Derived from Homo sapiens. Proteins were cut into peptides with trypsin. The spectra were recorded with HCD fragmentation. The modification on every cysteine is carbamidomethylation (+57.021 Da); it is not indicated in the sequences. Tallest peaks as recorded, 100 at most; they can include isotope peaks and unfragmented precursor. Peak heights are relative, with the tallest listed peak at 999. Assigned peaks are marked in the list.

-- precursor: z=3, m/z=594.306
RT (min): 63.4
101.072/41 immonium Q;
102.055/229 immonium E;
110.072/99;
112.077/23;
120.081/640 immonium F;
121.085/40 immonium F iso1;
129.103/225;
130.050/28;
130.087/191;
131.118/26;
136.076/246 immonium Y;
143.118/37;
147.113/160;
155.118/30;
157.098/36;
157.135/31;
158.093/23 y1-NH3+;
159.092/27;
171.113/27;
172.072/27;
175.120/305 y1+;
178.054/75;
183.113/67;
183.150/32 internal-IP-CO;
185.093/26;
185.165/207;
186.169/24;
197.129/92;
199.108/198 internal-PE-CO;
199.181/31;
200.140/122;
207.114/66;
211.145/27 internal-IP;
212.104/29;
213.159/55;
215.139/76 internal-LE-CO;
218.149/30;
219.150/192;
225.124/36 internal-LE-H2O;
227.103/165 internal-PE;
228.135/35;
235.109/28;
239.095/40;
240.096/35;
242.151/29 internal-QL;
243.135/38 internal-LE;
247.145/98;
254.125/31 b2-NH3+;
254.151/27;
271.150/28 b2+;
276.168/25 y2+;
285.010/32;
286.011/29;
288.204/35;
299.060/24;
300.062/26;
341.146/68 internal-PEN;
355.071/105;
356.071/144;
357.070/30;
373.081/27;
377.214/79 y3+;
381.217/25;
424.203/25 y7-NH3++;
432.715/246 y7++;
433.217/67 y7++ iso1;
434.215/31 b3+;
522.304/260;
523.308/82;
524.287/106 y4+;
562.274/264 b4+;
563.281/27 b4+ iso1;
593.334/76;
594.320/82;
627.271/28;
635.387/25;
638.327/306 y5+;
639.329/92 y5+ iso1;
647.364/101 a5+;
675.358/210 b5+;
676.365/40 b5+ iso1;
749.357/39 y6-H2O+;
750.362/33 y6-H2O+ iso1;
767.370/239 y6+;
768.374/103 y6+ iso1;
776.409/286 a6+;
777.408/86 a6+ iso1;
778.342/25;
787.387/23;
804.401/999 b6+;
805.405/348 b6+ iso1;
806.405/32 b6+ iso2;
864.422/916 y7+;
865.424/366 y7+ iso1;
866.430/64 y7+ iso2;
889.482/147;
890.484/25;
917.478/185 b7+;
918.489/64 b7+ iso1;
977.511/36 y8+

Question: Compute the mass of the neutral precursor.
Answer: The expression (m/z − 1.00728) × 3 evaluates to 1779.896 Da.

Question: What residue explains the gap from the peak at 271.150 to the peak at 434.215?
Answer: It works out to 163.065, which fits tyrosine (Y) (residue mass 163.063).

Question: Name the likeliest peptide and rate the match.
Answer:
1) NRYQLEIPENFTTR (prob. 0.99)

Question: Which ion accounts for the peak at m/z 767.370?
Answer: The peak at m/z 767.370 belongs to y6+, i.e. the last 6 residues (ENFTTR), charge 1+.

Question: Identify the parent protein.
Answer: DNA mismatch repair protein Msh6 (MSH6, P52701), residues 975 to 988.

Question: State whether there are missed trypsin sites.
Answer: 1 missed: after R2.